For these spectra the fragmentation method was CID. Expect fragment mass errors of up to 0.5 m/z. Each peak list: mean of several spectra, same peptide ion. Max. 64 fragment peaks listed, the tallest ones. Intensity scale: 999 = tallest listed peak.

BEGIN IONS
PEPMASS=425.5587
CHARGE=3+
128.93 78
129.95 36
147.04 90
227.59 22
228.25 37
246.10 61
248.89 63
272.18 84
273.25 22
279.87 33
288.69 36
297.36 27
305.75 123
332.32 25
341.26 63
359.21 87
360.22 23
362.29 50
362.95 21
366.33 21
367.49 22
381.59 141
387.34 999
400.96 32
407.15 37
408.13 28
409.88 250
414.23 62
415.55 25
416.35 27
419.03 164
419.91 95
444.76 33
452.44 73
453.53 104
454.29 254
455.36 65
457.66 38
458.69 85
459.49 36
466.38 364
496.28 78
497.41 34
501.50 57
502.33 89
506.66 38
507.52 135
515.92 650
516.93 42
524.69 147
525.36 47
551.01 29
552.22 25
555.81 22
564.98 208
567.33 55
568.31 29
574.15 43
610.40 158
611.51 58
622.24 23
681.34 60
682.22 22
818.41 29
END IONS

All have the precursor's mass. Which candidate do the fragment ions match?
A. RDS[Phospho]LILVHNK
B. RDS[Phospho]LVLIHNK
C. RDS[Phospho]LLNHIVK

C, namely RDS[Phospho]LLNHIVK. b and y ion matches: 12 for A, 8 for B and 14 for C.

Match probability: 0.99
Fragment matches:
147.04,y1
227.59,b4-H3PO4 2+
246.10,y2
272.18,b2
305.75,y5 2+
359.21,y3
360.22,y3 iso1
362.29,y6 2+
381.59,b6-NH3 2+ or b6-H2O 2+
409.88,b7-H3PO4 2+ or y7-H2O 2+
419.03,y7 2+
453.53,y8-H3PO4 2+
454.29,b4-H3PO4
455.36,b4-H3PO4 iso1
458.69,b7 2+
466.38,b8-H3PO4 2+
496.28,y4
497.41,y4 iso1
502.33,y8 2+
515.92,b9-H3PO4 2+
564.98,b9 2+
567.33,b5-H3PO4
610.40,y5
611.51,y5 iso1
681.34,b6-H3PO4
682.22,b6-H3PO4 iso1
818.41,b7-H3PO4